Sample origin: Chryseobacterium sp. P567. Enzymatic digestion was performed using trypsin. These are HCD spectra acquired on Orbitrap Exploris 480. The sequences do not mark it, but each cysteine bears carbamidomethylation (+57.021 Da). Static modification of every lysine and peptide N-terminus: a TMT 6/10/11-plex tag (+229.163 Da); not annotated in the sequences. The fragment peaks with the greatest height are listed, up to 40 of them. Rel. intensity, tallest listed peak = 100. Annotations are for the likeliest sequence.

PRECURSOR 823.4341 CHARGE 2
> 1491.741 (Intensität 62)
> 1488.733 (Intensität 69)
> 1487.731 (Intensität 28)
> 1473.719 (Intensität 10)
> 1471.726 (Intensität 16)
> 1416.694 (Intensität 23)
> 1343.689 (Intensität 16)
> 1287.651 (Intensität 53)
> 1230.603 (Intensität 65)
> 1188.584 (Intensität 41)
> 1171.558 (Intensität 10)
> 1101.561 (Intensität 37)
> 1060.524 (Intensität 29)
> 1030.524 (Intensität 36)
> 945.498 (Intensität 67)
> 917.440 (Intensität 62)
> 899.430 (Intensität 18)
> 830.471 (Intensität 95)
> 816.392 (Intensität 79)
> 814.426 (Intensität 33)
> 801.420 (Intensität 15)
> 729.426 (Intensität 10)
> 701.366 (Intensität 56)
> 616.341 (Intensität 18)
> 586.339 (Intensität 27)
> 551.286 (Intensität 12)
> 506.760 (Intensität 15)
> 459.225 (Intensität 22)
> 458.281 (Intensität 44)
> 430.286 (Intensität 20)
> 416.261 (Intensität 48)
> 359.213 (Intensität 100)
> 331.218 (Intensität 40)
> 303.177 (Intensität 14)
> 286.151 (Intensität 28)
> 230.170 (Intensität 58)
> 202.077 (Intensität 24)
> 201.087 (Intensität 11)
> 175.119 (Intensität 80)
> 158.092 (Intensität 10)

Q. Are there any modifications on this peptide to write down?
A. Negative.

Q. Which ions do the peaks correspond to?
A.
- 158.092: y1-NH3
- 175.119: y1
- 201.087: internal-AE
- 230.170: tag ion
- 286.151: y2-NH3
- 303.177: y2
- 331.218: a1
- 359.213: b1
- 416.261: y3
- 430.286: a2
- 458.281: b2
- 586.339: b3
- 616.341: y5
- 701.366: b4
- 729.426: y6
- 814.426: prec-H2O(2+)
- 816.392: b5
- 830.471: y7
- 899.430: b6-H2O
- 917.440: b6
- 945.498: y8
- 1030.524: b7
- 1060.524: y9
- 1101.561: b8
- 1171.558: y10-NH3
- 1188.584: y10
- 1230.603: b9
- 1287.651: y11
- 1343.689: b10

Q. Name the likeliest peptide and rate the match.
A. EVQDDTIAEIQR, near certain, 99%